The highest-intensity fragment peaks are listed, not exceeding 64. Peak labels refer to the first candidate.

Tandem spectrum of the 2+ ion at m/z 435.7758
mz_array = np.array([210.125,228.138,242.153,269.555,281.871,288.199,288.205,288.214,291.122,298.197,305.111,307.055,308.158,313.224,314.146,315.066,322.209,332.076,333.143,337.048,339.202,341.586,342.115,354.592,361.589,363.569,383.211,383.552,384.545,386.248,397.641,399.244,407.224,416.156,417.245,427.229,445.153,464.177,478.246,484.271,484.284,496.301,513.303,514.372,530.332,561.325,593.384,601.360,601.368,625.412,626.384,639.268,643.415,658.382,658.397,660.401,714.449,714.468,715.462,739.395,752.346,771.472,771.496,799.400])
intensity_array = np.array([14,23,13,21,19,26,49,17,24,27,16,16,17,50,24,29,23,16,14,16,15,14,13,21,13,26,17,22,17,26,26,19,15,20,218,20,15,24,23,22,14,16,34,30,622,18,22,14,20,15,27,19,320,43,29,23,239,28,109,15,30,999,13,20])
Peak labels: 288.205 y2 +RL, 417.245 y3 +E, 530.332 y4 +L, 643.415 y5 +L, 322.209 y5 2+, 714.449 y6 +A, 771.472 y7 +G, 228.138 b3 +VGA, 513.303 y4-NH3, 625.412 y5-H2O, 626.384 y5-NH3, 210.125 b3-H2O
Sequence: VGALLERL - confident
Modifications: none
Mass error: +4.1 ppm
Explained intensity: 69%
Species: Mus musculus
Observed mass: 869.537 Da
Order not fixed by the main ion series: R7-L8

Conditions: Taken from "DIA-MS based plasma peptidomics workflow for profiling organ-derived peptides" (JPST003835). Derived from Mus musculus. Sample conditions: material: plasma; extract: endogenous peptide extract. The workflow contained no protease digestion step. Mass spectrometer used: timsTOF HT.